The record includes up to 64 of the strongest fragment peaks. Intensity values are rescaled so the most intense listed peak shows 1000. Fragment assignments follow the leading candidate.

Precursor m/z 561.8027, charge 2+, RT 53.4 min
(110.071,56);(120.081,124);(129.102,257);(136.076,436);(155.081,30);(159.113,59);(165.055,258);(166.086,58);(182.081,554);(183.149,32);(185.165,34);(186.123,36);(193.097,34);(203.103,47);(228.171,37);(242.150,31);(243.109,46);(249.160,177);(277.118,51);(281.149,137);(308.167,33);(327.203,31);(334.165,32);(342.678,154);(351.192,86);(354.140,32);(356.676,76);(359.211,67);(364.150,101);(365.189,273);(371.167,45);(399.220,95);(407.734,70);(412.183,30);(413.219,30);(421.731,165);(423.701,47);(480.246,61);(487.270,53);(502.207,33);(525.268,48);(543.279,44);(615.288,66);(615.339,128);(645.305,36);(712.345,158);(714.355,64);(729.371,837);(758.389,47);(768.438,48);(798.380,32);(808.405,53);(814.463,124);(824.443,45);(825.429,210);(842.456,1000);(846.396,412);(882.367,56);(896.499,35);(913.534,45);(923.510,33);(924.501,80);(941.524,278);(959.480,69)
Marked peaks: 136.076 = Imm-Y, 182.081 = y1, 228.171 = b2, 243.109 = QN internal, 281.149 = y2, 308.167 = b5 2+, 327.203 = NLV internal, 356.676 = b6-NH3 2+, 359.211 = b3, 365.189 = b6 2+, 371.167 = QQN internal, 413.219 = b7-NH3 2+, 421.731 = b7 2+, 487.270 = b4, 502.207 = MQQN internal, 712.345 = b6-NH3, 729.371 = b6, 814.463 = a7, 824.443 = b7-H2O, 825.429 = b7-NH3, 842.456 = b7, 913.534 = a8, 923.510 = b8-H2O, 924.501 = b8-NH3, 941.524 = b8
Hits: {"KVMQQNLVY": 0.99}
Modifications: none
Formula: C50H83N13O14S
Precursor mass error: +0.5 ppm
Explained intensity: 61%
Bond coverage: 7 of 8
Protein's organism: Homo sapiens

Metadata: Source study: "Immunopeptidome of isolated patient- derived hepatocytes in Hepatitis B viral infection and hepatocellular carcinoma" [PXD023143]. This sample is of Homo sapiens origin. Recorded for this sample: extract: HLA-I bound peptides (immunoprecipitation). No protease step here; the peptides were measured undigested. Acquisition: HCD on Orbitrap Fusion Lumos.